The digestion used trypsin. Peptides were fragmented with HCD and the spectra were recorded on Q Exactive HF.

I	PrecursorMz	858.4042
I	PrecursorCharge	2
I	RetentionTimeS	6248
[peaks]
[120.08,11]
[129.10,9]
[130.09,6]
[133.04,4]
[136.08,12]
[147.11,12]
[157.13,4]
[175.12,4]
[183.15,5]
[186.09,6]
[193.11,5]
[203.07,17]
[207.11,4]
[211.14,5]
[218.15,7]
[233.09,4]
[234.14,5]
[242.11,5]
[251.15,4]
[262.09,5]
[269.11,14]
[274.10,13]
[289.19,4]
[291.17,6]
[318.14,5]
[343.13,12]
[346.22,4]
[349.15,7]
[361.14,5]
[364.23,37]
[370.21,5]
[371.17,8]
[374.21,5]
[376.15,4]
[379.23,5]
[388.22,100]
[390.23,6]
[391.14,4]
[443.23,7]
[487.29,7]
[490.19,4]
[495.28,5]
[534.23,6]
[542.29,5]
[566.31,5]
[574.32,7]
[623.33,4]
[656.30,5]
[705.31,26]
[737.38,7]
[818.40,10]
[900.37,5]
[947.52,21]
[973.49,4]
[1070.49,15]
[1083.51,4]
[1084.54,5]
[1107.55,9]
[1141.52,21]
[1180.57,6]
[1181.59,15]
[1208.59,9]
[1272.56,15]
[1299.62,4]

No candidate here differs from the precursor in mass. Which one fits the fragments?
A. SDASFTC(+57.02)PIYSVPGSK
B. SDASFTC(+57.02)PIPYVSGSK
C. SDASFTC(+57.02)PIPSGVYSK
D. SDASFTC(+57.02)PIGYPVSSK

SDASFTC(+57.02)PIYSVPGSK, labeled A.

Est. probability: 99%
Annotation: imm F = 120.08; y1-18 = 129.10; y1-17 = 130.09; imm C(cam) = 133.04; imm Y = 136.08; y1 = 147.11; internal PI-28 = 183.15; b2 = 203.07; internal PI = 211.14; y2 = 234.14; internal PGS = 242.11; internal TC(+57.02) = 262.09; b3 = 274.10; y3 = 291.17; b4-18 = 343.13; b4 = 361.14; y4-18 = 370.21; internal C(+57.02)PI = 371.17; internal PIY = 374.21; y4 = 388.22; y5 = 487.29; b5-18 = 490.19; y6 = 574.32; y7 = 737.38; y9 = 947.52; y10 = 1107.55; y11 = 1208.59